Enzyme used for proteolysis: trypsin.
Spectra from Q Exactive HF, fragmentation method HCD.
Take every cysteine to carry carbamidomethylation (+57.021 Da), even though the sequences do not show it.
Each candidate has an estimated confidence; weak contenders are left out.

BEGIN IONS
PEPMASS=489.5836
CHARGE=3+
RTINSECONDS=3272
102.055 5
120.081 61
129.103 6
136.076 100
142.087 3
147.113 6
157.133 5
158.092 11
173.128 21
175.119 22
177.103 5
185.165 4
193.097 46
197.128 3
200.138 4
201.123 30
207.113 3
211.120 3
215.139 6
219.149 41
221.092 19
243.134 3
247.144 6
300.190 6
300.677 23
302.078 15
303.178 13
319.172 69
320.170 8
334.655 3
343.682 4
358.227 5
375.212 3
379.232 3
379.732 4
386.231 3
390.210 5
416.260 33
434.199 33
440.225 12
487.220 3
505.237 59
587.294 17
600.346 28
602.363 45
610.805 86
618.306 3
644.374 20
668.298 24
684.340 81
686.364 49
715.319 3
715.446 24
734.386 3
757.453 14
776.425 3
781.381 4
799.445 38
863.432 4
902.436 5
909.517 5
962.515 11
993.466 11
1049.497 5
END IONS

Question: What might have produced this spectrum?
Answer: VFARPDIYADGSR
Conf.: 99%

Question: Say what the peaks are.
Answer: immonium F at 120.081; immonium Y at 136.076; y1-NH3+ at 158.092; y1+ at 175.119; a2+ at 219.149; b2+ at 247.144; y3+ at 319.172; y6++ at 334.655; b6++ at 343.682; FAR internal at 375.212; y4+ at 434.199; ARPD internal at 440.225; y5+ at 505.237; y11++ at 610.805; y6+ at 668.298; y12++ at 684.340; b6+ at 686.364; y7+ at 781.381; b7+ at 799.445; b8+ at 962.515; y9+ at 993.466

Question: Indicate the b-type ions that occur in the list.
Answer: b2, b6, b7 and b8.